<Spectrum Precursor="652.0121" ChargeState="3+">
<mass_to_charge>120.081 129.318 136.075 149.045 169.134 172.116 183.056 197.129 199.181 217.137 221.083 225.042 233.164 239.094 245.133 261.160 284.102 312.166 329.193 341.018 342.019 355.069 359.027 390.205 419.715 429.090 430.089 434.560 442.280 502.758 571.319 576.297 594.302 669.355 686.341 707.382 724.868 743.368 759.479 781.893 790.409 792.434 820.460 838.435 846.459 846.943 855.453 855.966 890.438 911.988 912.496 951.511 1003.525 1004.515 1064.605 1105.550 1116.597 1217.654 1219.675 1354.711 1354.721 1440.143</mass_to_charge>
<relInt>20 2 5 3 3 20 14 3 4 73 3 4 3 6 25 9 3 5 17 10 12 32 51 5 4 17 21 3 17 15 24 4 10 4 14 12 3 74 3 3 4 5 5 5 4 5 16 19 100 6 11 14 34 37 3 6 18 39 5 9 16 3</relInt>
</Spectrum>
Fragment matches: y3 = 329.193 | y4 = 442.280 | y5 = 571.319 | y6 = 686.341 | y7 = 743.368 | y8 = 890.438 | y9 = 1003.525 | y10 = 1116.597 | y11 = 1217.654 | y12 = 1354.711 | y15²⁺ = 855.453 | y16²⁺ = 911.988 | b2 = 245.133 | b7 = 838.435 | b7²⁺ = 419.715 | b8 = 951.511 | b9 = 1064.605 | y3-NH3 = 312.166 | y12-NH3²⁺ = 669.355 | y14-NH3²⁺ = 790.409 | y15-H2O²⁺ = 846.459 | y15-NH3²⁺ = 846.943 | a2 = 217.137 | int(LF-CO) = 233.164 | int(LF) = 261.160 | imm. F = 120.081 | y16²⁺ 13C = 912.496
Sequences that fit:
1. MLINQHTLLFGDELGPR, 99%
Monoisotopic mass: 1953.0142 Da; Intensity explained: 60%; Bonds covered: 12 of 16; Protein: Protein-serine/threonine kinase (LOC113507471, A0A7E5WZ20); Residues: 102-118; Organism: Trichoplusia ni

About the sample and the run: Organisms in this study: Spodoptera frugiperda and Trichoplusia ni. Recorded for this sample: strain: High Five; material: cells; extract: tryptic peptides, high pH reversed-phase prefractionated; method: MaxQuant Andromeda peak list, HCD FTMS. Protease used: trypsin. Peaks come from MaxQuant's processed lists, in which most multiply charged fragments are given as 1+.